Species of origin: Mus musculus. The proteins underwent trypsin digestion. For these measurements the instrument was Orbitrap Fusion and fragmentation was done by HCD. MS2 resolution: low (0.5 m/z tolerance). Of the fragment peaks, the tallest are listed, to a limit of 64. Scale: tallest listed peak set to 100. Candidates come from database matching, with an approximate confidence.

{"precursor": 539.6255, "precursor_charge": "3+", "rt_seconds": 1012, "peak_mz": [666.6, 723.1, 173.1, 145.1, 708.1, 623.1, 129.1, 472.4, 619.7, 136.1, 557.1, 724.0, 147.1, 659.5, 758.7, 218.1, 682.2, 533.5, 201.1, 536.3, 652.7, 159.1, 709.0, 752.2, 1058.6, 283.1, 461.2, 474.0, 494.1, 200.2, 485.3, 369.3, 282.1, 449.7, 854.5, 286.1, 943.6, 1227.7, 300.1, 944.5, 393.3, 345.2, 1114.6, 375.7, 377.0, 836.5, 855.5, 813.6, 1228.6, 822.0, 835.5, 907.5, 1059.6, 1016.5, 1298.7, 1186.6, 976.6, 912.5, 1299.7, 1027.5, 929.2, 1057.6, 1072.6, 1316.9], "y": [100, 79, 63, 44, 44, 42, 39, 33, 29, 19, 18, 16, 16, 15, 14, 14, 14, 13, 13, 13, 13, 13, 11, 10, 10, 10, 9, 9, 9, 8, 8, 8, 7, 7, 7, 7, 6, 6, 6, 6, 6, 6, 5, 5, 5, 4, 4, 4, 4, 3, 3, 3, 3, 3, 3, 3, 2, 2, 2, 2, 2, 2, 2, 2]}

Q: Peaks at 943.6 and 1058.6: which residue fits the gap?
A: The spacing of 115.0 matches aspartate (D), whose residue mass is 115.0.

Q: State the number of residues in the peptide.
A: It has 16 residues.

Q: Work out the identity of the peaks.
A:
147.1	y(1) +K
218.1	y(2) +A
159.1	y(3)^2+ +V
943.6	y(9)
472.4	y(9)^2+
1058.6	y(10) +D
623.1	y(12)^2+ +SV
666.6	y(13)^2+ +S
723.1	y(14)^2+ +L
758.7	y(15)^2+ +A
173.1	b(2) +TA
286.1	b(3) +L
129.1	y(1)-H2O
200.2	y(2)-H2O
201.1	y(2)-NH3
300.1	y(3)-NH3
854.5	y(8)-H2O
145.1	a(2)
345.2	a(4)
855.5	y(8)-H2O iso1
1059.6	y(10) iso1

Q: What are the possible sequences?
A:
1. TALSSVDAAQREAVAK 0.99

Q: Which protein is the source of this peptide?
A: DNA-directed RNA polymerase I subunit RPA1 (Polr1a, O35134), residues 512 to 527.